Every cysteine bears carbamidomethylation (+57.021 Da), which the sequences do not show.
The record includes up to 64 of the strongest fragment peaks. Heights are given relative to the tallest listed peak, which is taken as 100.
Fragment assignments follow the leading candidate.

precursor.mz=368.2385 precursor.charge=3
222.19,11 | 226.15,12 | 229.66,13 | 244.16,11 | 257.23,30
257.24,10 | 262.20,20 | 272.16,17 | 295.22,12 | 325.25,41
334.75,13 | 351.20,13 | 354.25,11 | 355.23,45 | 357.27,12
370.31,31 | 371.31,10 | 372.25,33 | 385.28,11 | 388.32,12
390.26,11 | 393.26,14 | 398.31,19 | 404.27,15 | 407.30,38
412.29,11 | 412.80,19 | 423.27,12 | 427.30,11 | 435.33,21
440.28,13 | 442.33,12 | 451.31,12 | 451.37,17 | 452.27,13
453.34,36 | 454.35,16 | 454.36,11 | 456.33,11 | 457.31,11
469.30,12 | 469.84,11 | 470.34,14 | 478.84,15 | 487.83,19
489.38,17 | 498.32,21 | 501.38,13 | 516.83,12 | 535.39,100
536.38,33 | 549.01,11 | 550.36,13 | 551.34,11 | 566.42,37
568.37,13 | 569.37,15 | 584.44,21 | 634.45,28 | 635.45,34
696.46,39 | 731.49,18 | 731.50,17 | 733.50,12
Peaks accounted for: {"b2": 257.23, "b3-H2O": 354.25, "b3-NH3": 355.23, "b3": 372.25, "y3-NH3": 390.26, "y3": 407.30, "b7²⁺": 412.80, "b4 or b8²⁺": 469.30, "y8²⁺": 487.83, "y4": 535.39, "y4 M+1": 536.38, "b5": 568.37, "y5": 634.45, "b6": 696.46, "y6": 731.49}
Top candidate: KKDPVKKIF
Confidence: near certain, 99%
Elemental formula: C53H91N13O12
Calculated monoisotopic mass: 1101.6910 Da
Explained intensity: 37%
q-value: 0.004
Species: Homo sapiens
Measured neutral mass: 1101.694 Da
Peptide ends: one end was not made by the enzyme
Residues the ladder does not order: I8-F9

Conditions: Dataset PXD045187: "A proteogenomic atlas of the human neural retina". The sample was prepared from Homo sapiens. Retina homogenised, reduced/alkylated, in-solution digestion with trypsin, chymotrypsin or LysC+AspN; Evosep One C18 (30 samples/day), timsTOF Pro 2, positive mode dda-PASEF. Sample conditions: material: neural retina; clinical group: healthy (no visual impairment). Peptides were generated by digestion with chymotrypsin. Source instrument: timsTOF Pro 2. Fragment tolerance: 0.5 m/z.